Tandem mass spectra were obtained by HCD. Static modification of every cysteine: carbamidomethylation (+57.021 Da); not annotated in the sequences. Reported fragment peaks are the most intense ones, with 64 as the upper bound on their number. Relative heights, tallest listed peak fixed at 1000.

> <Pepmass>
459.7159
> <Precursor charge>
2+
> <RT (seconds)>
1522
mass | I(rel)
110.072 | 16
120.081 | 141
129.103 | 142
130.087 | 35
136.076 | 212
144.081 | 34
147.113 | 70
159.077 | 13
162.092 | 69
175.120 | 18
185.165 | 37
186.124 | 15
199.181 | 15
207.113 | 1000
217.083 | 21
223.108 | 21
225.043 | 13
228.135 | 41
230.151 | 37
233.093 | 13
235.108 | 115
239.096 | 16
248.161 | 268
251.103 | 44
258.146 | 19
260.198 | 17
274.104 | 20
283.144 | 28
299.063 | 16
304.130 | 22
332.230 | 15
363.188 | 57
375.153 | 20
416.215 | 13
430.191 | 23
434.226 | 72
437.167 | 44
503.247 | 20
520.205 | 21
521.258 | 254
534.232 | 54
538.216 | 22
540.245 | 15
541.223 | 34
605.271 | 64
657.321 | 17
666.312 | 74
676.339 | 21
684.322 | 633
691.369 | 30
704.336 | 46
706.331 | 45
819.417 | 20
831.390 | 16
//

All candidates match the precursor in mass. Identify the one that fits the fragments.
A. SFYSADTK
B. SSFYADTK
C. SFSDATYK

(A)

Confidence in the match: 0.99
Peaks accounted for:
Imm-F: 120.081
y1-H2O+: 129.103
y1-NH3+: 130.087
Imm-Y: 136.076
y1+: 147.113
SA internal: 159.077
a2+: 207.113
DT internal: 217.083
YS-CO internal: 223.108
y2-H2O+: 230.151
YS-H2O internal: 233.093
b2+: 235.108
y2+: 248.161
YS internal: 251.103
SAD internal: 274.104
y3+: 363.188
SADT internal: 375.153
y4-H2O+: 416.215
y4+: 434.226
YSAD internal: 437.167
y5-H2O+: 503.247
y5+: 521.258
y6-H2O+: 666.312
y6+: 684.322
y7+: 831.390